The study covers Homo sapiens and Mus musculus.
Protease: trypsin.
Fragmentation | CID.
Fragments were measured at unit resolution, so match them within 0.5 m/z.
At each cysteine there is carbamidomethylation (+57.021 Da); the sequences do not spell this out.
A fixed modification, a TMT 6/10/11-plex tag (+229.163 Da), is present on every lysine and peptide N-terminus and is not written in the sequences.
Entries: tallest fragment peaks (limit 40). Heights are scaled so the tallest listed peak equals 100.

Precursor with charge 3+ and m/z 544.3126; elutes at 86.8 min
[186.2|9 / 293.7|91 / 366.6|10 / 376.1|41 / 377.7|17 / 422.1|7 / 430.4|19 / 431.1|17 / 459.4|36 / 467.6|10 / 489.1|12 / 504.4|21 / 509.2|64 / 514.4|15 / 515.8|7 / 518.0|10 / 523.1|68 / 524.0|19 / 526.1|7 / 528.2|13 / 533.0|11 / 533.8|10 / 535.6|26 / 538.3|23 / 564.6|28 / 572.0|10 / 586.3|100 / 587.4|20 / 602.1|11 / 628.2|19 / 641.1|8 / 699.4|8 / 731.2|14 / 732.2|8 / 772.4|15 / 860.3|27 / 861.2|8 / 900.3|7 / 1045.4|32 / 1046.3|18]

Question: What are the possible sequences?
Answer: IMQEEGQPLK, probability 99%

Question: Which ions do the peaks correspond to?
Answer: y(1) +K (376.1) | y(2) +L (489.1) | y(3) +P (586.3) | y(3)++ (293.7) | b(3) +IMQ (602.1) | b(4) +E (731.2) | b(5) +E (860.3) | b(5)++ (431.1) | b(6)++ +G (459.4) | b(7) +Q (1045.4) | b(7)++ (523.1) | b(8)++ +P (572.0) | b(9)++ +L (628.2) | prec-H2O+++ (538.3) | y(3) isotope (587.4) | b(4) isotope (732.2) | b(5) isotope (861.2) | b(7) isotope (1046.3)

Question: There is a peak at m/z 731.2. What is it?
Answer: m/z 731.2 corresponds to b(4), i.e. the first 4 residues (IMQE), charge 1+.

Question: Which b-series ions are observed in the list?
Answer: b3, b4, b5, b6, b7, b8 and b9.

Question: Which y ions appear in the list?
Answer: y1, y2 and y3.

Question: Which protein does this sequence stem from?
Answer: PAT complex subunit CCDC47 (CCDC47, Q96A33, Homo sapiens), residues 342 to 351 (other genes whose proteins hold it: 1).